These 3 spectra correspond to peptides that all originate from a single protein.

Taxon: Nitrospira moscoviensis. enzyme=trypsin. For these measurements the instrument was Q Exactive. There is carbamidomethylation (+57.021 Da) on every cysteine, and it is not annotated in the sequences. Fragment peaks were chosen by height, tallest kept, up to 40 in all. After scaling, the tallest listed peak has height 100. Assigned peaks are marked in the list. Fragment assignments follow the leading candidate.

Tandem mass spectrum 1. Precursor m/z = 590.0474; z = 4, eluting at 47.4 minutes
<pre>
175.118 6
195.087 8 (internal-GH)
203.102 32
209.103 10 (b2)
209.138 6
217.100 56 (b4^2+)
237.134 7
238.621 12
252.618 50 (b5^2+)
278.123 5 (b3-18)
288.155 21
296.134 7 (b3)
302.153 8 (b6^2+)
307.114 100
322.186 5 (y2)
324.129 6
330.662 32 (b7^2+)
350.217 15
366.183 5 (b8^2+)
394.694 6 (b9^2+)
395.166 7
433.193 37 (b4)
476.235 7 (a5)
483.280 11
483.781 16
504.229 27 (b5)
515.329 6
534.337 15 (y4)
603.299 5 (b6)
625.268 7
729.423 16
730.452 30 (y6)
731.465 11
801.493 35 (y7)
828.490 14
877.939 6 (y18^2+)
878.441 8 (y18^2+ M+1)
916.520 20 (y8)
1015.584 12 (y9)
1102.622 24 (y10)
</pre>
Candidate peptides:
#1 HASHAVGAGSADGHSVDAPVLVRF - secure
Likely interfering peptide: VLHVVDVAGLR [z=2] - 175.118 y1 | 350.217 b3 | 515.329 y5 | 729.423 y7 | 828.490 y8

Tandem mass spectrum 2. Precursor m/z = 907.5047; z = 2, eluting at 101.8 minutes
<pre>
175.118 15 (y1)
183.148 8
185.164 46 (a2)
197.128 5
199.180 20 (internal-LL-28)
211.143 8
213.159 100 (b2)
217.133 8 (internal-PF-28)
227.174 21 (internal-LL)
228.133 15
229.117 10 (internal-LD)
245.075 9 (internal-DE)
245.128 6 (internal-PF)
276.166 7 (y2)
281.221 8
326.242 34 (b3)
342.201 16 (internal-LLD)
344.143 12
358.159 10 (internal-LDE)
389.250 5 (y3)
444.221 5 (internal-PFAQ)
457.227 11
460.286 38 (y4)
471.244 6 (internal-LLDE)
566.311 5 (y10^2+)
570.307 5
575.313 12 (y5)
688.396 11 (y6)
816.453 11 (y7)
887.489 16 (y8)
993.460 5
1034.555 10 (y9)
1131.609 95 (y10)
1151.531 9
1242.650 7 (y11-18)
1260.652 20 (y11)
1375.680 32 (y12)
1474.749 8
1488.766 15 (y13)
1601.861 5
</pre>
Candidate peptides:
#1 VLLLDEPFAQIDALTR - secure

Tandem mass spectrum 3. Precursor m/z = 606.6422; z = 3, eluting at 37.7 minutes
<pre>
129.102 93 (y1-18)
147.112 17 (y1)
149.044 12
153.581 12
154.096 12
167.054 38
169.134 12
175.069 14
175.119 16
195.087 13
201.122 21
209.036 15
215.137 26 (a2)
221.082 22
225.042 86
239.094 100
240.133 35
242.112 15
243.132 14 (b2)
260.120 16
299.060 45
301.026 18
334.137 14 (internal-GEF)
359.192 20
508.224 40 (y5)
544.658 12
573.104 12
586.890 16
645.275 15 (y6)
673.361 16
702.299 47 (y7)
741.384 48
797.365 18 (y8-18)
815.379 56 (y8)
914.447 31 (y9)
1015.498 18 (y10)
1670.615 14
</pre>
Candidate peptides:
#1 IEKGEFVTVIGHSGCGK - secure

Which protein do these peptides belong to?
ABC transporter, ATP-binding protein NrtD (NITMOv2_1273, A0A0K2G9Q5).

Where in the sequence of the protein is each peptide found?
IEKGEFVTVIGHSGCGK (32-48), VLLLDEPFAQIDALTR (159-174), HASHAVGAGSADGHSVDAPVLVRF (257-280).

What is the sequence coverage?
They cover 20% of the protein, 57 of its 280 residues.